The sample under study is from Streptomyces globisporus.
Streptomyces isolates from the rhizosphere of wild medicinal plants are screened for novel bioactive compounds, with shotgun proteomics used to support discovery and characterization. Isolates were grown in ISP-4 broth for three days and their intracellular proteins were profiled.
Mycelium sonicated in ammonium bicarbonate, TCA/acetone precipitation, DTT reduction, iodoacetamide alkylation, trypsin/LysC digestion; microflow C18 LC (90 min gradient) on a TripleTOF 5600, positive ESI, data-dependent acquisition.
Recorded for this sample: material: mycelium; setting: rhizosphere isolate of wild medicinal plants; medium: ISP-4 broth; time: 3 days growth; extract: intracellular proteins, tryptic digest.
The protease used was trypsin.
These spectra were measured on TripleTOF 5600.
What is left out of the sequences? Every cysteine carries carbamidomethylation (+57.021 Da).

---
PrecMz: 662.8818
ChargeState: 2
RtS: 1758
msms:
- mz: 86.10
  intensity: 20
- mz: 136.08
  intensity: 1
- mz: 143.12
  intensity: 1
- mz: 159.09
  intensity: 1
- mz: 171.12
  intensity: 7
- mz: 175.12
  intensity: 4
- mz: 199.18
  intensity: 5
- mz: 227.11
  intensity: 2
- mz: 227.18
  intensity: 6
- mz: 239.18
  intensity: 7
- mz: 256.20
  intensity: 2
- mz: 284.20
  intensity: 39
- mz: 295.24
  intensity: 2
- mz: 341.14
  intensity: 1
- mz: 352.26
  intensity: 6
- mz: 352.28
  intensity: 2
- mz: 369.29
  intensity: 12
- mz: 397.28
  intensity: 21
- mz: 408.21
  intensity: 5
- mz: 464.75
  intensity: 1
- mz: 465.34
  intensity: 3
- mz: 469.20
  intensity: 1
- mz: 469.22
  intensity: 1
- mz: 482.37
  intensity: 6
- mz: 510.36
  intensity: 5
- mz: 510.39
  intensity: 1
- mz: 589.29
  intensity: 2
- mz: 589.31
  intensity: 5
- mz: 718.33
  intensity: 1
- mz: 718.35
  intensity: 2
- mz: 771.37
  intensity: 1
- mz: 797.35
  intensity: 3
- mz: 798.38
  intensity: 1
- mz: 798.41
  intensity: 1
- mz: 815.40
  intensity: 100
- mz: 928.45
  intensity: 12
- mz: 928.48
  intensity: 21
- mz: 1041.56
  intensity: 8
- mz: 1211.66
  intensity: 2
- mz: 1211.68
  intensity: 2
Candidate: IGLLLPENQTAR
Match probability: 99%
Mods: none
Chemical formula: C58H101N17O18
Calculated monoisotopic mass: 1323.7510 Da
Precursor mass error: -1.5 ppm
Bonds covered: 8 of 11
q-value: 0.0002
Observed mass: 1323.749 Da
Peak annotations:
86.10,imm(L/I)
171.12,b2
175.12,y1
199.18,int. LL-CO
227.18,int. LL
256.20,a3
284.20,b3
341.14,int. PEN
369.29,a4
397.28,b4
408.21,y7++
464.75,y8++
469.20,int. PENQ
482.37,a5
510.36,b5
589.31,y5
718.35,y6
798.38,y7-NH3
815.40,y7
928.48,y8
1041.56,y9
1211.68,y11